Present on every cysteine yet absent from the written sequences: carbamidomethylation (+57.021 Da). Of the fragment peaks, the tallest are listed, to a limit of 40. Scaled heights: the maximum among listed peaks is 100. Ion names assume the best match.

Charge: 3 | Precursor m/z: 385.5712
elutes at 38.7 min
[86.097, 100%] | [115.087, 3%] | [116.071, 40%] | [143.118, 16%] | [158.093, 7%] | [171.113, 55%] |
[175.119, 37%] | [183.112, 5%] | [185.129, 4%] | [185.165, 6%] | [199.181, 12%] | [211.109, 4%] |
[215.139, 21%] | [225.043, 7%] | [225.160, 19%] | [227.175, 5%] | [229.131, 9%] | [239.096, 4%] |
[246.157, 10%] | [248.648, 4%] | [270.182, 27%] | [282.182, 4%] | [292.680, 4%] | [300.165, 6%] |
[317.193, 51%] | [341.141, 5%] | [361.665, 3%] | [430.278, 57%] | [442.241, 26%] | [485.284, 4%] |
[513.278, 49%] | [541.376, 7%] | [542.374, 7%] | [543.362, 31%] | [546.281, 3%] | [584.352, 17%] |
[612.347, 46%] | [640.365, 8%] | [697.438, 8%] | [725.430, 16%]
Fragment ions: y1 +R = 175.12 | y2 +A = 246.16 | y3 +A = 317.19 | y4 +I = 430.28 | y5 +L = 543.36 | b4 = 442.24 | b5 +A = 513.28 | b6 +V = 612.35 | b7 +L = 725.43 | y1-NH3 = 158.09 | y2-NH3 = 229.13 | y3-NH3 = 300.17 | a5 = 485.28 | a6 = 584.35 | a7 = 697.44 | internal AV-CO = 143.12 | internal AV = 171.11 | internal IA = 185.13 | internal LI-CO = 199.18 | internal LI = 227.18 | immonium L/I = 86.10
Peptide call: GRLDAVLIAAR
Confidence: 0.99
Other contenders: none
Modified residues: none
Theoretical neutral mass: 1153.6931 Da
Precursor mass error: -1.2 ppm
Intensity explained: 76%
Bonds covered: 7 of 10
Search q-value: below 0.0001
Taxon: Frankia alni

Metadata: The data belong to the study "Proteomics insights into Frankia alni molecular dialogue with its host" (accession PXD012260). The sample was obtained from Frankia alni ACN14a. The sample: strain: ACN14a. Proteins were cut into peptides with trypsin. For these measurements the instrument was Q Exactive.